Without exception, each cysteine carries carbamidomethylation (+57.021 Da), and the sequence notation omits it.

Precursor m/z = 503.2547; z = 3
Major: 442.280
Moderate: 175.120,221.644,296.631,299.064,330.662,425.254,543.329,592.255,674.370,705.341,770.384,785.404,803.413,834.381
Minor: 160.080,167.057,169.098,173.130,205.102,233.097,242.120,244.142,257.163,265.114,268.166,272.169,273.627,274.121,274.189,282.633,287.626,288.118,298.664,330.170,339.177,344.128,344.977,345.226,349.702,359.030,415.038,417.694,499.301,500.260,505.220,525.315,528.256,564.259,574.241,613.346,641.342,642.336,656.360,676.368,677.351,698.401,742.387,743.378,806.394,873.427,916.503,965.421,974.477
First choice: SRM[+15.9949]NSLEMTPAVR
P(correct): 99%
Modifications: oxidation on M3 | Molecular formula: C60H106N20O21S2 | Mass error: +9.3 ppm | Explained intensity: 78% | Backbone bonds with an ion: 10 of 12 | Protein match: Heme oxygenase 1 (HMOX1, P09601) | Protein positions: 184-196 | Taxon: Homo sapiens
Ions assigned: 175.120 = y1, 274.189 = y2, 345.226 = y3, 442.280 = y4, 221.644 = y4²⁺, 543.329 = y5, 272.169 = y5²⁺, 674.370 = y6, 803.413 = y7, 916.503 = y8, 244.142 = b2, 505.220 = b4, 592.255 = b5, 296.631 = b5²⁺, 705.341 = b6, 834.381 = b7, 417.694 = b7²⁺, 965.421 = b8, 257.163 = y2-NH3, 425.254 = y4-NH3, 525.315 = y5-H2O, 656.360 = y6-H2O, 785.404 = y7-H2O, 528.256 = b5-CH4SO, 574.241 = b5-H2O, 287.626 = b5-H2O²⁺, 288.118 = b5-NH3²⁺, 641.342 = b6-CH4SO, 770.384 = b7-CH4SO, 564.259 = a5, 806.394 = a7, 169.098 = int(PA), 205.102 = int(MT-CO), 233.097 = int(MT), 268.166 = int(PAV), 330.170 = int(SLE)

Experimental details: Sample origin: Homo sapiens. The protein sample was treated with trypsin for digestion. Method used for fragmentation: HCD.